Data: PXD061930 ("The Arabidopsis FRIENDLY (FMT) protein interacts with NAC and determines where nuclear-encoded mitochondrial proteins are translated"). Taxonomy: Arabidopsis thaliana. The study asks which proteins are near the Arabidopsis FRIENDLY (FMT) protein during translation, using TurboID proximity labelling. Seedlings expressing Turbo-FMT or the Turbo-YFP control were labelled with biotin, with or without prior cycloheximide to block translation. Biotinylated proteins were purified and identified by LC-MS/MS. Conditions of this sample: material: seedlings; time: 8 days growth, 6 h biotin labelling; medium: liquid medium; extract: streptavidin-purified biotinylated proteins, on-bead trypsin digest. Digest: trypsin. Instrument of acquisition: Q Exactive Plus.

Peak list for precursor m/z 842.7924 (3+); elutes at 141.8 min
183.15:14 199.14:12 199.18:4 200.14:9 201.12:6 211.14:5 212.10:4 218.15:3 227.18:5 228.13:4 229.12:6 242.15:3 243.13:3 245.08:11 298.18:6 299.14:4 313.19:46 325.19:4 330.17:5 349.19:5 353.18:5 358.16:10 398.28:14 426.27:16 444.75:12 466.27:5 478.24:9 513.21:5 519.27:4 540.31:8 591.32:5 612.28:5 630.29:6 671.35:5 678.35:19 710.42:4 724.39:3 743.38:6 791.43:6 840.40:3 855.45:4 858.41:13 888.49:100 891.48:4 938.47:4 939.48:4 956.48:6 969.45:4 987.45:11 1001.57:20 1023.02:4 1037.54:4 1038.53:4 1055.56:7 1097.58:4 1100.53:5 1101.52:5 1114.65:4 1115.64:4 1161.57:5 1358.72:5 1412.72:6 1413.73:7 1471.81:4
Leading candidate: VVNIPNSMTVLDELLPISIEMAK
Estimated confidence: very strong, 99%
Modifications: none
Calculated monoisotopic mass: 2525.3485 Da
Precursor error: +2.7 ppm
Bonds covered: 16 of 22
Taxon: Arabidopsis thaliana
Observed mass: 2525.355 Da
Residues the ladder does not order: P5-M8, D12-E13, A22-K23
Peak assignments: y2+ (218.15), y3+ (349.19), y4+ (478.24), y5+ (591.32), y6+ (678.35), y7+ (791.43), y8+ (888.49), y8++ (444.75), y9+ (1001.57), y10+ (1114.65), y12+ (1358.72), y13+ (1471.81), b2+ (199.14), b3+ (313.19), b4+ (426.27), b8+ (855.45), b9+ (956.48), b10+ (1055.56), b13+ (1412.72), y2-H2O+ (200.14), y2-NH3+ (201.12), b9-H2O+ (938.47), b10-H2O+ (1037.54), b10-NH3+ (1038.53), a4+ (398.28), IP-CO internal (183.15), LL-CO internal (199.18), IP internal (211.14), PN internal (212.10), LL internal (227.18), NI internal (228.13), LD internal (229.12), EL internal (243.13), DE internal (245.08), PIS internal (298.18), PNS internal (299.14), NIP internal (325.19), SIE internal (330.17), LDE internal (358.16), PISIE internal (540.31), PNSMTV internal (630.29), PISIEM internal (671.35), b9-H2O+ iso1 (939.48), b13+ iso1 (1413.73)